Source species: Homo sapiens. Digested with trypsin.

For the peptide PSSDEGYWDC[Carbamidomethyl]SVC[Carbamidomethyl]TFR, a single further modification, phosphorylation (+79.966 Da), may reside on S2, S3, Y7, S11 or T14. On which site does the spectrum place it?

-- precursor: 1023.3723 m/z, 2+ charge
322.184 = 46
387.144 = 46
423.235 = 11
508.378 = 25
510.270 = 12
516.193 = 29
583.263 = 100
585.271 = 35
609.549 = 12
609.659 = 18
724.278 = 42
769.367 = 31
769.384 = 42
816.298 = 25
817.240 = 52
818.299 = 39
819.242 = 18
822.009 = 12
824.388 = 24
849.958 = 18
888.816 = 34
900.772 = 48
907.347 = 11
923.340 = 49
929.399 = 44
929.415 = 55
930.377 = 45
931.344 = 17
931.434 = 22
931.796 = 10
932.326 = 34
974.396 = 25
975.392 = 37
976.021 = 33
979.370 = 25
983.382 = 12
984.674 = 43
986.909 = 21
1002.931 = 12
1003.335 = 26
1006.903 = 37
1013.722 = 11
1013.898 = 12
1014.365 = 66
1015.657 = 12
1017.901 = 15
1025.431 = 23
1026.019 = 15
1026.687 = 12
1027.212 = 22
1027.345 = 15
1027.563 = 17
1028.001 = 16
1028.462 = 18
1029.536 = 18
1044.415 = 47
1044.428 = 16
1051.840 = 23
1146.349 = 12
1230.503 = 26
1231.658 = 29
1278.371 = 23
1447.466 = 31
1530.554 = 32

The position is Y7, as in PSSDEGY[Phospho]WDC[Carbamidomethyl]SVC[Carbamidomethyl]TFR. Y7 accounts for b4 at 387.144, b5 at 516.193 and y11 at 1530.554, which S3 cannot do. Y7, not S11, is consistent with y6 at 769.367, y7 at 929.399 and y9 at 1230.503. Looking at b4 at 387.144, b5 at 516.193 and y11 at 1530.554, the match is with Y7, not with S2.

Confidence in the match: very strong, 99%
Peaks accounted for:
y2: 322.184
y3: 423.235
y4: 583.263
y6: 769.367
y7: 929.399
y8: 1044.428
y9: 1230.503
y11: 1530.554
y14++: 931.344
b4: 387.144
b5: 516.193
prec-H3PO4++: 974.396
prec-H2O++: 1014.365